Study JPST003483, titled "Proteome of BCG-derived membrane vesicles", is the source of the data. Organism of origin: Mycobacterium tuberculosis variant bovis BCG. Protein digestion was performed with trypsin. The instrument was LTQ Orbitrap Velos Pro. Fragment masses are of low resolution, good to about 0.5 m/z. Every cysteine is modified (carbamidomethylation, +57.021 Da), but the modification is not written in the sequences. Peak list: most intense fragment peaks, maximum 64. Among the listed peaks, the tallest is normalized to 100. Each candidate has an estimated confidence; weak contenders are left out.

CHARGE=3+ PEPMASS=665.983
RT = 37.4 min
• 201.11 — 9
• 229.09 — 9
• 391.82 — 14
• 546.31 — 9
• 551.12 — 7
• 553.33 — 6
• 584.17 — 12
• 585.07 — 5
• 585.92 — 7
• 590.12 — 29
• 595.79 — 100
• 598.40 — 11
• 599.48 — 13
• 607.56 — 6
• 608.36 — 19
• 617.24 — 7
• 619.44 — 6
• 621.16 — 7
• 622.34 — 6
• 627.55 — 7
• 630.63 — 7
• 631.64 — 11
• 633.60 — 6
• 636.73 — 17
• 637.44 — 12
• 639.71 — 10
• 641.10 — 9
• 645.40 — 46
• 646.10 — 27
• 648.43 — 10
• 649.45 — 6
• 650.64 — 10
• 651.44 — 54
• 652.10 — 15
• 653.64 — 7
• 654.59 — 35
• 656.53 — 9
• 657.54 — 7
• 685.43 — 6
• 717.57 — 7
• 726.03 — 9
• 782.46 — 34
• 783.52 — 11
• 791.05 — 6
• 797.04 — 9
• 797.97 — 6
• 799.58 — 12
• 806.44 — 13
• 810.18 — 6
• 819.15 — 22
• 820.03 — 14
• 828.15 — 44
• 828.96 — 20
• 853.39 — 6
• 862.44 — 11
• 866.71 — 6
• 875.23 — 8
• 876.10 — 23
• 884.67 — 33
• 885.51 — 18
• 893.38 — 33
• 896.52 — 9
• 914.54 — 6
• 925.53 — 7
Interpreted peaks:
598.40,y_6
685.43,y_7
782.46,y_8
391.82,y_8^2
896.52,y_9
590.12,y_11^2
726.03,y_14^2
799.58,y_15^2
828.15,y_16^2
884.67,y_17^2
229.09,b_2
546.31,b_5
645.40,b_6
656.53,b_12^2
925.53,b_18^2
201.11,a_2
783.52,y_8 13C
Peptide candidates:
1. DLLGFVDGTENPSGPIAIK, carrying an iron(III) ion in place of three protons (+52.911 Da) at an undetermined site: 90%
Precursor neutral mass: 1994.927 Da